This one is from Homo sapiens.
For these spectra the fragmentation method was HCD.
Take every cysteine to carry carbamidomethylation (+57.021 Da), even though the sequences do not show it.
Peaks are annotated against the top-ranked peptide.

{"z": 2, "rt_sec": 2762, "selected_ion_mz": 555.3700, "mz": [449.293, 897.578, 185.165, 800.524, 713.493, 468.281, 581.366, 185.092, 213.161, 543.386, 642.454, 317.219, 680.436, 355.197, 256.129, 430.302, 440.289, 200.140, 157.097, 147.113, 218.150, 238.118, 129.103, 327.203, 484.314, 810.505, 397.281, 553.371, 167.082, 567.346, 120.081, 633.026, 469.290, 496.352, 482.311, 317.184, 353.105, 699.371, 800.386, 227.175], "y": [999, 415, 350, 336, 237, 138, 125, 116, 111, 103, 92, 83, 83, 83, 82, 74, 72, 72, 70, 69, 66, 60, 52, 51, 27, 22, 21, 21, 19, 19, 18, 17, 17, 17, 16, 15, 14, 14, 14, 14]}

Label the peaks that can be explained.
m/z 147.11: y1 +K
m/z 218.15: y2 +A
m/z 317.22: y3 +V
m/z 430.30: y4 +I
m/z 543.39: y5 +L
m/z 642.45: y6 +V
m/z 713.49: y7 +A
m/z 800.52: y8 +S
m/z 897.58: y9 +P
m/z 449.29: y9++
m/z 213.16: b2 +LV
m/z 468.28: b5 +PSA
m/z 567.35: b6 +V
m/z 680.44: b7 +L
m/z 129.10: y1-H2O
m/z 200.14: y2-H2O
m/z 440.29: y9-H2O++
m/z 185.17: a2
m/z 157.10: internal PS-CO
m/z 167.08: internal PS-H2O
m/z 185.09: internal PS
m/z 227.18: internal LI
m/z 238.12: internal PSA-H2O
m/z 256.13: internal PSA
m/z 355.20: internal VPSA
m/z 397.28: internal AVLI
m/z 581.37: internal PSAVLI

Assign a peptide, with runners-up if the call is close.
LVPSAVLIVAK
Match confidence: 99%

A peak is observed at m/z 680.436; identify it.
m/z 680.436 represents b7, namely the first 7 residues (LVPSAVL), charge 1+.

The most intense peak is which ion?
m/z 449.293 = y9++; the last 9 residues (PSAVLIVAK), charge 2+.

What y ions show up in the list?
y1, y2, y3, y4, y5, y6, y7, y8 and y9.